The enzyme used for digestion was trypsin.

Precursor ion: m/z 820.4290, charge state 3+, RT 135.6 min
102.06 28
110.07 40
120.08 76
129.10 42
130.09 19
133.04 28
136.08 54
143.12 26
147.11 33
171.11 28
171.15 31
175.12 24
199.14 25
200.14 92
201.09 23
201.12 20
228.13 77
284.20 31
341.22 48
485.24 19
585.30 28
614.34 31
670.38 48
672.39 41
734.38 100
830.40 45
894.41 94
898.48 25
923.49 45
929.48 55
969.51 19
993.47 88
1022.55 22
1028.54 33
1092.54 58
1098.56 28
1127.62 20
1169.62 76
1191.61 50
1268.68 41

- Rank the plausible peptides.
  - GLLC(cam)GLGAGVAEAVVVVC(cam)PM(ox)ETIK (prob. 99%)

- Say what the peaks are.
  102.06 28 E immonium
110.07 40 ?
120.08 76 ?
129.10 42 y1-H2O
130.09 19 y1-NH3
133.04 28 C(cam) immonium
136.08 54 ?
143.12 26 a2
147.11 33 y1
171.11 28 b2
171.15 31 internal VV-CO
175.12 24 ?
199.14 25 internal VV
200.14 92 ?
201.09 23 internal AE
201.12 20 ?
228.13 77 internal GLG
284.20 31 b3
341.22 48 ?
485.24 19 ?
585.30 28 ?
614.34 31 b6
670.38 48 y6-CH4SO
672.39 41 ?
734.38 100 y6
830.40 45 y7-CH4SO
894.41 94 y7
898.48 25 b10
923.49 45 y18++
929.48 55 y8-CH4SO
969.51 19 b11
993.47 88 y8
1022.55 22 ?
1028.54 33 y9-CH4SO
1092.54 58 y9
1098.56 28 b12
1127.62 20 ?
1169.62 76 b13
1191.61 50 y10
1268.68 41 b14